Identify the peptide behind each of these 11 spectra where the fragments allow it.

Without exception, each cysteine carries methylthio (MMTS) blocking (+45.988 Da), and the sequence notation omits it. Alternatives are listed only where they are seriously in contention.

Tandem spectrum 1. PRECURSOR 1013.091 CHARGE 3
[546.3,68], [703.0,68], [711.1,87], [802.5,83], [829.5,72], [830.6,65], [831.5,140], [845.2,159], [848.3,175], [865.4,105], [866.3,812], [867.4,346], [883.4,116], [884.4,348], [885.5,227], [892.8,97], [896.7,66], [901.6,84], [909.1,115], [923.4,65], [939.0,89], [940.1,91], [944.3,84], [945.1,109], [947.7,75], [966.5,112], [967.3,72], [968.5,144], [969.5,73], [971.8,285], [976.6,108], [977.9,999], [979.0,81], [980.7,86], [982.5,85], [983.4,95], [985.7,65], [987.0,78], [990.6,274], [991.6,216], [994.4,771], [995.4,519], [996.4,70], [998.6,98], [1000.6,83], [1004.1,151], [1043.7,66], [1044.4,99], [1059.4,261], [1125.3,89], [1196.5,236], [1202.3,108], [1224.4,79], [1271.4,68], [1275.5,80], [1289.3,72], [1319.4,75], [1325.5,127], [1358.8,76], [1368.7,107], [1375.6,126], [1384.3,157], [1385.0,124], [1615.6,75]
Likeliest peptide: FPTAAQGTAAQGTGGDQTSFQDDGDDDLYS via the M+1 peak [50%]; alternatively FPTAAQGTAAQGTGGDQ[+0.9840]TSFQDDGDDDLYS [5%]
Marked peaks, taking the likeliest candidate: 1044.4: b11; 1385.0: b28²⁺; 1125.3: y10-NH3; 1271.4: y11-H2O; 865.4: b19-H2O²⁺; 939.0: b20-H2O²⁺; 1375.6: b28-H2O²⁺

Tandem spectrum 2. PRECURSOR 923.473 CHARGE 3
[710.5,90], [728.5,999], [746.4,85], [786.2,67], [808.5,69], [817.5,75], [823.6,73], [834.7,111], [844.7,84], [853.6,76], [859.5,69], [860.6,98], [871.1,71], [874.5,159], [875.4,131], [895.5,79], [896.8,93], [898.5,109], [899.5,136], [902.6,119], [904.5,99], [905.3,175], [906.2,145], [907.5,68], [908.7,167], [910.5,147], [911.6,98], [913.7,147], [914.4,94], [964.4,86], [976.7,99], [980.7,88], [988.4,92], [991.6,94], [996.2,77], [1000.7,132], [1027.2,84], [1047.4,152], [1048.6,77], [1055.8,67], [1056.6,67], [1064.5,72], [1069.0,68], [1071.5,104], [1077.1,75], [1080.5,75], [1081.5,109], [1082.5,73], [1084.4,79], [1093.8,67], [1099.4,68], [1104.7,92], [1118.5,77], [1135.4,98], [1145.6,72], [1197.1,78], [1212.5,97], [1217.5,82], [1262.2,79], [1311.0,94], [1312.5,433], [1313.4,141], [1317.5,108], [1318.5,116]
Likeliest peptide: GLEEEVEQIDAVPPDIESSPYLLPK via the M+1 peak [45%]
Marked peaks: 817.5: y7; 904.5: y8; 728.5: y13²⁺; 871.1: y16²⁺; 991.6: y18²⁺; 786.2: b7; 914.4: b8; 1312.5: b12; 1313.4: b12 M+1

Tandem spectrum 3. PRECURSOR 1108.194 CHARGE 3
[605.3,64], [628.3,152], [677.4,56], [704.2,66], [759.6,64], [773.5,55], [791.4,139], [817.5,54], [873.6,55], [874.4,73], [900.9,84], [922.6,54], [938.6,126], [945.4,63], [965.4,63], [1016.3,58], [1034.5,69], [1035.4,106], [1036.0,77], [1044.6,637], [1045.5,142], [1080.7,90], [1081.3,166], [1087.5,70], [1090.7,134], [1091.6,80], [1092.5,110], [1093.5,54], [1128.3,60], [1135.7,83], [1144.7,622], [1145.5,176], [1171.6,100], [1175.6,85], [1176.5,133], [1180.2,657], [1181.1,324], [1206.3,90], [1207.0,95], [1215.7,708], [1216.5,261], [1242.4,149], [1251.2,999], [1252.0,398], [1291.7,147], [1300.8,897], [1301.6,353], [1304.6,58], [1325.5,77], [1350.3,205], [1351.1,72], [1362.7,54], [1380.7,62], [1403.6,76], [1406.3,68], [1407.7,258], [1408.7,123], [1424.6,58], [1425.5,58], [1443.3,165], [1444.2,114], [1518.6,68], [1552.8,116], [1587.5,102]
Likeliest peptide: SMSMADVVAAAAEPDELDDIDKVRDDLQSSK via the M+1 peak [99%]
Marked peaks: 677.4: y6; 1175.6: y10; 1403.6: y12; 1518.6: y13; 817.5: y14²⁺; 938.6: y16²⁺; 1044.6: y18²⁺; 1144.7: y20²⁺; 1180.2: y21²⁺; 1215.7: y22²⁺; 1251.2: y23²⁺; 1300.8: y24²⁺; 1350.3: y25²⁺; 1407.7: y26²⁺; 1443.3: y27²⁺; 1034.5: b11; 1380.7: b26²⁺; 1135.7: y20-H2O²⁺; 1291.7: y24-H2O²⁺; 605.3: b6-H2O; 704.2: b7-H2O; 945.4: b10-H2O; 1087.5: b12-H2O; 1035.4: y29³⁺ or y18-H2O²⁺

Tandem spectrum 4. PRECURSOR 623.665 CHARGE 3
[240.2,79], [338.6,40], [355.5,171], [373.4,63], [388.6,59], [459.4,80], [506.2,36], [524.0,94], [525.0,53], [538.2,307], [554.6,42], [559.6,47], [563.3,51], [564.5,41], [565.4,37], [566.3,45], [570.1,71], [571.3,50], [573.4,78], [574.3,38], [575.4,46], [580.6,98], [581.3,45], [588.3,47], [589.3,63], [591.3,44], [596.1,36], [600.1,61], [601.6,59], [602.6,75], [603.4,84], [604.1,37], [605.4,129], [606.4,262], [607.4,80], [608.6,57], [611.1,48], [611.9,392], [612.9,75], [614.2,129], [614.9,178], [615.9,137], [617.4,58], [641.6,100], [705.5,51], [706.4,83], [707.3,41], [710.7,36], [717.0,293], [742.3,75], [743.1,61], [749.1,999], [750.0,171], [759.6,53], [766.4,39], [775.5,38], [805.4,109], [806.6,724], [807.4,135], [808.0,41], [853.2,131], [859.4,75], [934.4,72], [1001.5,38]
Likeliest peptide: EKN[+0.9840]SKPHIEVSTSQGVK [90%]
Marked peaks: 706.4: y7; 805.4: y8; 934.4: y9; 641.6: y12²⁺; 705.5: y13²⁺; 749.1: y14²⁺; 806.6: y15²⁺; 538.2: y15³⁺; 580.6: y16³⁺; 588.3: b5; 240.2: b2-H2O; 853.2: b16-H2O²⁺; 707.3: y7 M+1

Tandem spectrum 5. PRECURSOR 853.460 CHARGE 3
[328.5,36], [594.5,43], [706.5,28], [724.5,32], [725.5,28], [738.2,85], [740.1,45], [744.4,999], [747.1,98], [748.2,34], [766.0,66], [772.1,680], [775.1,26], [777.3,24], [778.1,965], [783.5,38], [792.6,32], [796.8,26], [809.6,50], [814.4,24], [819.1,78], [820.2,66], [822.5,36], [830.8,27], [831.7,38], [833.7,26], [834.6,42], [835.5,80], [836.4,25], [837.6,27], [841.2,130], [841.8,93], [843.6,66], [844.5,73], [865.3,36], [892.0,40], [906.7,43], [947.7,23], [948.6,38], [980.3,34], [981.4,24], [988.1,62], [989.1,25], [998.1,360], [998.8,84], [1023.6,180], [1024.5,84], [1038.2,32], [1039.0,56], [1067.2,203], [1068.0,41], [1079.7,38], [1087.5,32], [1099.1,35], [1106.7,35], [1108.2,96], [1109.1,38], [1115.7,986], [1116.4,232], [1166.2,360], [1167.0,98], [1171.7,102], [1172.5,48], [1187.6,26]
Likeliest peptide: LLTPGTYEVTASHPGHIPETIPVK via the M+1 peak [99%]
Marked peaks: 783.5: y7; 1187.6: y11; 706.5: y13²⁺; 792.6: y15²⁺; 841.8: y16²⁺; 906.7: y17²⁺; 988.1: y18²⁺; 1067.2: y20²⁺; 1115.7: y21²⁺; 744.4: y21³⁺; 1166.2: y22²⁺; 778.1: y22³⁺; 831.7: b16²⁺; 1108.2: b21²⁺; 738.2: y21-H2O³⁺

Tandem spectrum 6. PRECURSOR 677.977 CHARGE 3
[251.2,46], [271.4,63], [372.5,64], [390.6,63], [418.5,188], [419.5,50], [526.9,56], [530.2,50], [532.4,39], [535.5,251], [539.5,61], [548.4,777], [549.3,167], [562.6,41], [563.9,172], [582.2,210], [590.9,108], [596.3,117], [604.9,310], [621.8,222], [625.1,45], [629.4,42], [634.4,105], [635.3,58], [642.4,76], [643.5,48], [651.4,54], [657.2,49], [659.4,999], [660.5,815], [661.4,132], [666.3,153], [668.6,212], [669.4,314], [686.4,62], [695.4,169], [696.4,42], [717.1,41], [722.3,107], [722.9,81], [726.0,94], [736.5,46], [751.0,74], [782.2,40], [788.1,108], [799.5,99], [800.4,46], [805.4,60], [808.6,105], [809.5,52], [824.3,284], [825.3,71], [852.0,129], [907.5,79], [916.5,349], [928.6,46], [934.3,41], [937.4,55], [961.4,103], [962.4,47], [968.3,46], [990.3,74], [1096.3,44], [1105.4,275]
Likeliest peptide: TGVHHYNGNN[+0.9840]IELGTACGK [35%]; alternatively TGVHHYN[+0.9840]GNNIELGTACGK [30%]; alternatively TGVHHYNGN[+0.9840]NIELGTACGK [10%]
Marked peaks, taking the likeliest candidate: 582.2: y6; 824.3: y8; 526.9: y10²⁺; 751.0: y14²⁺; 532.4: b5; 548.4: b10²⁺; 604.9: b11²⁺; 726.0: b13²⁺; 596.3: b11-NH3²⁺ or b11-H2O²⁺; 669.4: y13²⁺ or b12²⁺; 695.4: y7 or b6; 825.3: y8 M+1

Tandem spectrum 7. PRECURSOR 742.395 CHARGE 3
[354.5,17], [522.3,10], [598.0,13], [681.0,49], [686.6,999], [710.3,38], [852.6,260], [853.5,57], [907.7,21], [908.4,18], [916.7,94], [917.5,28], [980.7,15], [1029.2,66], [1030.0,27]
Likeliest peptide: PAPQQPVQNAPSRPAPSQAQR [90%]
Marked peaks: 852.6: y16²⁺; 916.7: y17²⁺; 1029.2: y19²⁺; 710.3: y20³⁺; 522.3: b5; 907.7: y17-H2O²⁺; 686.6: b13²⁺ or y19³⁺

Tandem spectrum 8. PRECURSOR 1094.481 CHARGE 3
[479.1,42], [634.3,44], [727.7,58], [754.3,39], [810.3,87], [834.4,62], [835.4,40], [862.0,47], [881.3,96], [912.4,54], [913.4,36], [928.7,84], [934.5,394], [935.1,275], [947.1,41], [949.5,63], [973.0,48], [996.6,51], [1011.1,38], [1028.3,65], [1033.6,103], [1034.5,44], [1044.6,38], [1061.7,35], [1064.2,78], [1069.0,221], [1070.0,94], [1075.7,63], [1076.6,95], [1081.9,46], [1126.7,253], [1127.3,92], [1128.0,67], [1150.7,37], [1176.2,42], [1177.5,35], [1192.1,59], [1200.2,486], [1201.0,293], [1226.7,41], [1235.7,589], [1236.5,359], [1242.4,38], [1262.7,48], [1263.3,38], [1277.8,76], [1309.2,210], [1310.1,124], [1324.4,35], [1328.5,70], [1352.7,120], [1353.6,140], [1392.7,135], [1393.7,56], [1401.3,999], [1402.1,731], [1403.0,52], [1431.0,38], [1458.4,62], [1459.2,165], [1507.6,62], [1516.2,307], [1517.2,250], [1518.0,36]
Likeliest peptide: CVDDPSFAFDANQTSESNKLDDTVTIGDTK via the M+2 peak [99%]
Marked peaks: 634.3: y6; 834.4: y8; 949.5: y9; 1177.5: y11; 862.0: y16²⁺; 912.4: y17²⁺; 1033.6: y19²⁺; 1069.0: y20²⁺; 1126.7: y21²⁺; 1200.2: y22²⁺; 1235.7: y23²⁺; 1309.2: y24²⁺; 1352.7: y25²⁺; 1401.3: y26²⁺; 934.5: y26³⁺; 1516.2: y28²⁺; 479.1: b4; 810.3: b7; 881.3: b8; 1028.3: b9; 1328.5: b12; 928.7: y26-H2O³⁺; 835.4: y8 M+1

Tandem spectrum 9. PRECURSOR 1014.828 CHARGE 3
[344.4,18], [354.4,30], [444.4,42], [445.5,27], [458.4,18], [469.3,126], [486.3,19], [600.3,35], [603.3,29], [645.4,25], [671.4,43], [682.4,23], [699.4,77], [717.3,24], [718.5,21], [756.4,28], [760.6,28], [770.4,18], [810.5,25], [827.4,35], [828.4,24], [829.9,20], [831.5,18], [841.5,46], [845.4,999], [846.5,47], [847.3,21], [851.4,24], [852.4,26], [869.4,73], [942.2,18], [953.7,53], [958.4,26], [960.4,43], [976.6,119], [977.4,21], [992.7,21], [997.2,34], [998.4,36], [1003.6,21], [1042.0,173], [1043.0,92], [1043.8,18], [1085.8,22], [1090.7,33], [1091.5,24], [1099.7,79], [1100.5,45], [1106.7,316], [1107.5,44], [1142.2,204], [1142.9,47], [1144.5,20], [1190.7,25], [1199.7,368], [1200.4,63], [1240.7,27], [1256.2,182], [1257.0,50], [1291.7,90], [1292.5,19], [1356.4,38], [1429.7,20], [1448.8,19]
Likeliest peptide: AIFEALDAEMPLIVCITEGIPQQDMVK with a sodium ion in place of a proton (+21.982 Da); the site is not settled [40%]
Marked peaks: 845.4: y7; 958.4: y8; 976.6: y17²⁺; 1042.0: y18²⁺; 1106.7: y19²⁺; 1142.2: y20²⁺; 1199.7: y21²⁺; 1256.2: y22²⁺; 1291.7: y23²⁺; 1356.4: y24²⁺; 645.4: b6; 760.6: b7; 831.5: b8; 960.4: b9; 1099.7: b20²⁺; 603.3: y5-NH3; 827.4: y7-H2O; 846.5: y7 M+1

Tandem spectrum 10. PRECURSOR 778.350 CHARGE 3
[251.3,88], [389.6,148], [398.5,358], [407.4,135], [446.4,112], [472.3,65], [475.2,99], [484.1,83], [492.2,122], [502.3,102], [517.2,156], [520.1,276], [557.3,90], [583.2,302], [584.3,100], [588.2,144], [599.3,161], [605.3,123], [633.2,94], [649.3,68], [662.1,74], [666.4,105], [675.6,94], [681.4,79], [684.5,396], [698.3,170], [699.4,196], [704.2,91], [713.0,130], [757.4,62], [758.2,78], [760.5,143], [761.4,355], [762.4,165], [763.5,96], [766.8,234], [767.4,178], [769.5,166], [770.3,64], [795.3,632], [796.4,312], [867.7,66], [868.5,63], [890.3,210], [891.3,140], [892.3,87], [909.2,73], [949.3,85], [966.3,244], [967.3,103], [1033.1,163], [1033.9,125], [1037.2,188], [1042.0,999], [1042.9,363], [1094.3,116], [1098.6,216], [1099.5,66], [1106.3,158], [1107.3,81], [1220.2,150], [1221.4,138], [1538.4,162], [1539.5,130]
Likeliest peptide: HLGYQYQSENFGNPN[+0.9840]GQHNK [70%]; alternatively HLGYQYQSENFGNPNGQ[+0.9840]HNK [10%]; alternatively HLGYQYQSENFGNPNGQHN[+0.9840]K [10%]
Marked peaks, taking the likeliest candidate: 583.2: y5; 698.3: y6; 795.3: y7; 909.2: y8; 966.3: y9; 557.3: y10²⁺; 1042.0: y18²⁺; 1098.6: y19²⁺; 251.3: b2; 599.3: b5; 890.3: b7; 1106.3: b9; 684.5: b11²⁺; 713.0: b12²⁺; 1538.4: b13; 1037.2: b18²⁺; 1094.3: b19²⁺; 681.4: y6-NH3; 1033.1: y18-H2O²⁺; 398.5: y7²⁺ or y3; 949.3: y9-NH3 or a8; 584.3: y5 M+1; 796.4: y7 M+1; 891.3: b7 M+1; 967.3: y9 M+1; 1107.3: b9 M+1; 1539.5: b13 M+1

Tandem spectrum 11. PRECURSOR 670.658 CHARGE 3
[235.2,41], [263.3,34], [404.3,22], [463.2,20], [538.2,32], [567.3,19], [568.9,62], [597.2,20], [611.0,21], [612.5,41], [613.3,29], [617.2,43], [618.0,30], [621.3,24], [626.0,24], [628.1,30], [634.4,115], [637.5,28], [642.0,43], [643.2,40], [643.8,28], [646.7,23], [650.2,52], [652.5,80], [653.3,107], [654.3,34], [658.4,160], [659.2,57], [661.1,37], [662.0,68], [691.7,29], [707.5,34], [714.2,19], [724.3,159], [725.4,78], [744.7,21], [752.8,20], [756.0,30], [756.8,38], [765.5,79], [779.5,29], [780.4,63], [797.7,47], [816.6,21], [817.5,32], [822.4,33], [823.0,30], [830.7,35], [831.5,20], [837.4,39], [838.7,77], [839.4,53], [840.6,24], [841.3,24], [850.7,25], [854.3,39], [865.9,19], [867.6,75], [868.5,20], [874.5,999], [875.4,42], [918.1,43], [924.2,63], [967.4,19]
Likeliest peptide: FYSSNQSGLTSLADYVTR via the M+1 peak [80%]; alternatively FYSSN[+0.9840]QSGLTSLADYVTR [5%]
Marked peaks, taking the likeliest candidate: 538.2: y4; 653.3: y5; 724.3: y6; 837.4: y7; 634.4: b12-H2O²⁺; 654.3: y5 M+1; 725.4: y6 M+1

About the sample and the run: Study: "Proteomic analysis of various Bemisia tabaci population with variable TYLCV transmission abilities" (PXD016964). Sample species: Bemisia tabaci. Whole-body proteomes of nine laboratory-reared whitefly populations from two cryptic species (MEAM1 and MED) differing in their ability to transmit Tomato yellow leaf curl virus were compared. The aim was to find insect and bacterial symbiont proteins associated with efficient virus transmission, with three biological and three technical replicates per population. The sample: material: whole adult insects; medium: cotton seedlings. Protein cleavage by trypsin. Instrument | LTQ Orbitrap Velos. Expect fragment mass errors of up to 0.5 m/z.